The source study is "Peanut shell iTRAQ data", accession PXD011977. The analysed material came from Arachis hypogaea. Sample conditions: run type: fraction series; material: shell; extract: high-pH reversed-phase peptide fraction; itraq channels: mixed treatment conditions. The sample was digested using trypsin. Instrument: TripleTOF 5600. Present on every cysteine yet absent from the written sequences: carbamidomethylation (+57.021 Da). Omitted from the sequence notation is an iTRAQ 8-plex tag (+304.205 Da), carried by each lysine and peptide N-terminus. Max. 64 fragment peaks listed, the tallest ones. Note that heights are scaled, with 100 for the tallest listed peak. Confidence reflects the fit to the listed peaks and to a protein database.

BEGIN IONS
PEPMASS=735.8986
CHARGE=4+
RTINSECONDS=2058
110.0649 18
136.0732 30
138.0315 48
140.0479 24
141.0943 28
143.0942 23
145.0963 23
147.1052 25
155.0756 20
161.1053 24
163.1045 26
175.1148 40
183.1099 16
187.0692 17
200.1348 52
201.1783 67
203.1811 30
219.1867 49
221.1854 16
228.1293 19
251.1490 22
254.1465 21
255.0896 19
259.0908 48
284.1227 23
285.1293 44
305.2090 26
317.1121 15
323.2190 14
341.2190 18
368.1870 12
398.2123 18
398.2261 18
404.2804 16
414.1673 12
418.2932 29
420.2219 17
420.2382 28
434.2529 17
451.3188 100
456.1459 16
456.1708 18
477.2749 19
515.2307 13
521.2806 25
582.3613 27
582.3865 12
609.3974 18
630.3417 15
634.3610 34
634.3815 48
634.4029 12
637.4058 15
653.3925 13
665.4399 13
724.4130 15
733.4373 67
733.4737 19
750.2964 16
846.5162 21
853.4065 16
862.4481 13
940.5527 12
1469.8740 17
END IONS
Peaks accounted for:
m/z 451.3188: y1 +K
m/z 582.3613: y2 +M
m/z 653.3925: y3 +A
m/z 420.2382: b1 +D
m/z 521.2806: b2 +T
m/z 634.3815: b3 +I
m/z 733.4373: b4 +V
m/z 846.5162: b5 +L
m/z 284.1227: internal EPG
m/z 305.2090: whole tag
Potential peptides:
1) DTIVLSTGENVEPGELEEAAMK (confidence 90%)
Precursor mass error: +13.4 ppm; Intensity explained: 24%; Bonds covered: 8 of 21